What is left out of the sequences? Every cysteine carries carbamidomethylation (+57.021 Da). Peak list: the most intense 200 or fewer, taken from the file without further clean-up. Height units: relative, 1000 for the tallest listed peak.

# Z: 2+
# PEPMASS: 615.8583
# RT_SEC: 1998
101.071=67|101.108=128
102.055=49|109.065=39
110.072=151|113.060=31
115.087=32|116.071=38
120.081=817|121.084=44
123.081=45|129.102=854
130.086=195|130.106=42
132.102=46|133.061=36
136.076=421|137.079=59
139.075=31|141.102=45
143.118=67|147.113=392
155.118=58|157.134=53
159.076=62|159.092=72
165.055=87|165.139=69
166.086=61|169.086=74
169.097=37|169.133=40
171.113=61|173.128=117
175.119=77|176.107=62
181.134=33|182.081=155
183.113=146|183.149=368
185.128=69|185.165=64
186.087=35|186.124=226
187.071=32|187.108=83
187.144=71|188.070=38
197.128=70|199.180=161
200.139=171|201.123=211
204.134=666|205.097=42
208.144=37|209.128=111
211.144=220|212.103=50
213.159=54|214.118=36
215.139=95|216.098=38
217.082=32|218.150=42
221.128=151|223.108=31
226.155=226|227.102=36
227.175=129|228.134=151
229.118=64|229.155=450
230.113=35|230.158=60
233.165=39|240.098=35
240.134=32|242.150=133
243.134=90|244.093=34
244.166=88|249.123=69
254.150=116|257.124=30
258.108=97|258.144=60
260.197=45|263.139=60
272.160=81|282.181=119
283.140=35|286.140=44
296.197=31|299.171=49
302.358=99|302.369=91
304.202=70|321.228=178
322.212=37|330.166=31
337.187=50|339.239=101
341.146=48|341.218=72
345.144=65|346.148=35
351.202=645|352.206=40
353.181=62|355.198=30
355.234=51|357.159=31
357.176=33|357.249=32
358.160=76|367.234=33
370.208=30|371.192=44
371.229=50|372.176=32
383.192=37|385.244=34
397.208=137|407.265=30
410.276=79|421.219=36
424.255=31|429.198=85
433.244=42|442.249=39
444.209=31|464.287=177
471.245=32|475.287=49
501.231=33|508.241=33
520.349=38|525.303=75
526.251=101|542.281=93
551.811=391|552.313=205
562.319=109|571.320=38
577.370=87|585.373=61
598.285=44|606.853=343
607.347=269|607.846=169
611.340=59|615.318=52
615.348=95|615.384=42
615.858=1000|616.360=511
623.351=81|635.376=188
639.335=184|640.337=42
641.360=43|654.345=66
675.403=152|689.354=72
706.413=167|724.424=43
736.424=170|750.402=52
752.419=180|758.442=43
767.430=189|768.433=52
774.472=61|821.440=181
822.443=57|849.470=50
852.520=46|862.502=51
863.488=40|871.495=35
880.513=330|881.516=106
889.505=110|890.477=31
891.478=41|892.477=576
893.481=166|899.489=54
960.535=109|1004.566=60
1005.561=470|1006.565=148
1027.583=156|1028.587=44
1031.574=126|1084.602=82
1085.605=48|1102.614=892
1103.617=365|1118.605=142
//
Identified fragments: 101.108 (a1); 102.055 (immonium E); 120.081 (immonium F); 121.084 (immonium F isotope); 129.102 (y1-H2O); 130.086 (y1-NH3); 130.106 (y1-H2O isotope); 147.113 (y1); 157.134 (internal-LA-CO); 159.076 (internal-AD-CO); 183.149 (internal-PL-CO); 185.128 (internal-LA); 186.124 (y2-H2O); 187.071 (internal-AD); 187.108 (y2-NH3); 199.180 (internal-LL-CO); 204.134 (y2); 205.097 (internal-FG); 208.144 (b2-H2O); 209.128 (b2-NH3); 211.144 (internal-PL); 215.139 (internal-EL-CO); 226.155 (b2); 227.175 (internal-LL); 243.134 (internal-EL); 254.150 (b5-H2O(2+)); 282.181 (internal-PLA); 321.228 (b3-H2O); 322.212 (b3-NH3); 339.239 (b3); 351.202 (y3); 352.206 (y3 isotope); 358.160 (internal-DEL); 397.208 (internal-PLAD); 410.276 (b4); 429.198 (internal-LADE); 464.287 (y4); 471.245 (internal-DELL); 525.303 (b5); 526.251 (internal-PLADE); 551.811 (y10(2+)); 552.313 (y10(2+) isotope); 577.370 (y5); 606.853 (parent-H2O(2+)); 607.347 (parent-NH3(2+)); 607.846 (parent-NH3(2+) isotope); 615.858 (parent(2+)); 616.360 (parent(2+) isotope); 639.335 (internal-PLADEL); 640.337 (internal-PLADEL isotope); 654.345 (b6); 706.413 (y6); 750.402 (b7-NH3); 767.430 (b7); 768.433 (b7 isotope); 821.440 (y7); 822.443 (y7 isotope); 852.520 (a8); 862.502 (b8-H2O); 863.488 (b8-NH3); 880.513 (b8); 881.516 (b8 isotope); 892.477 (y8); 893.481 (y8 isotope); 1005.561 (y9); 1006.565 (y9 isotope); 1027.583 (b9); 1028.587 (b9 isotope); 1084.602 (b10); 1085.605 (b10 isotope); 1102.614 (y10); 1103.617 (y10 isotope)
Putative IDs:
1) KPLADELLFGK - 99%
Formula: C58H95N13O16 | Intensity explained: 62% | Bond coverage: 10 of 10 | Species: Legionella pneumophila | Measured neutral mass: 1229.702 Da

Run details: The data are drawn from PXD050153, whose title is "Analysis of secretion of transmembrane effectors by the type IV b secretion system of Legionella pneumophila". Species sampled: Legionella pneumophila. Proteins were subjected to digestion with trypsin. MS2 spectra: HCD, acquired on Q Exactive.